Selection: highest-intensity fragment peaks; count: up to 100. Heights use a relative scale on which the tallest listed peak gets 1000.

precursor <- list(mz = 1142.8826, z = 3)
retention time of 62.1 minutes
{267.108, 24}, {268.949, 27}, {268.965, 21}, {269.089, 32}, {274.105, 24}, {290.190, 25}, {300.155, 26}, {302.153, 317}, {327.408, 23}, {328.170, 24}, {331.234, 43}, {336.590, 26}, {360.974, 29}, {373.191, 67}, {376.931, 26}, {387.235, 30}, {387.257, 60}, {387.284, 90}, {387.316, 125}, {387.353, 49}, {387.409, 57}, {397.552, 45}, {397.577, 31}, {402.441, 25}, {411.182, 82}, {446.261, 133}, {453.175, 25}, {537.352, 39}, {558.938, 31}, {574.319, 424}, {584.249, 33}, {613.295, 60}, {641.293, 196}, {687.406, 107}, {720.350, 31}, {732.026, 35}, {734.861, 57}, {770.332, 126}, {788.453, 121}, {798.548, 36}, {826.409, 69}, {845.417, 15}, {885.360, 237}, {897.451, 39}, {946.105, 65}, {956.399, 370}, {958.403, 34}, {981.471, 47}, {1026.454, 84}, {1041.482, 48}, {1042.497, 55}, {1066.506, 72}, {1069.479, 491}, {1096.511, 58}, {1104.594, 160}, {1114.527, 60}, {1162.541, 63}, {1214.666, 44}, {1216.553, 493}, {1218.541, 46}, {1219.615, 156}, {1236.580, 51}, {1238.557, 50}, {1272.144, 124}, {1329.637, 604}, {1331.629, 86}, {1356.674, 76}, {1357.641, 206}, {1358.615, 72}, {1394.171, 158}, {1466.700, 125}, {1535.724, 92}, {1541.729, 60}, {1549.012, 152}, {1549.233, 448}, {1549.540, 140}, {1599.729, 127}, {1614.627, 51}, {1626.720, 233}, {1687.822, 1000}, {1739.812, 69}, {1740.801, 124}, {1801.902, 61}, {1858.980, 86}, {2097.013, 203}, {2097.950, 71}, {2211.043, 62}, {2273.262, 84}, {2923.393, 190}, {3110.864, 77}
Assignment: VMAMAHEDAIFLHC[+57.0215]LPSFHDTNTTIGADIAK
Assignment confidence: 0.98
Alternatives: none found
Elemental formula: C150H232N40O46S3
Explained intensity: 58%
Bonds covered: 20 of 30
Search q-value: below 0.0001
Source protein: Ornithine carbamoyltransferase (argI, A0A0B7GUI7)
Order not fixed by the main ion series: V1-A3, M4-A5, P16-F18, T21-T23, G26-A27, I29-K31
Annotation:
331.234	y3
446.261	y4
574.319	y6
687.406	y7
788.453	y8
1104.594	y11
1219.615	y12
1356.674	y13
1687.822	y16
2923.393	y26
1042.497	y28³⁺
302.153	b3
641.293	b6
770.332	b7
885.360	b8
956.399	b9
1069.479	b10
1216.553	b11
1329.637	b12
1466.700	b13
1626.720	b14
1739.812	b15
613.295	a6
1041.482	a10
267.108	int HE
300.155	int DAI
411.182	int LHC[+57.0215]
453.175	int AHED
584.249	int PSFHD

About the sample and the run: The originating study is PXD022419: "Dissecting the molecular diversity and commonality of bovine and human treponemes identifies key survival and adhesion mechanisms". Enzyme used for proteolysis: trypsin. The data come from Q Exactive.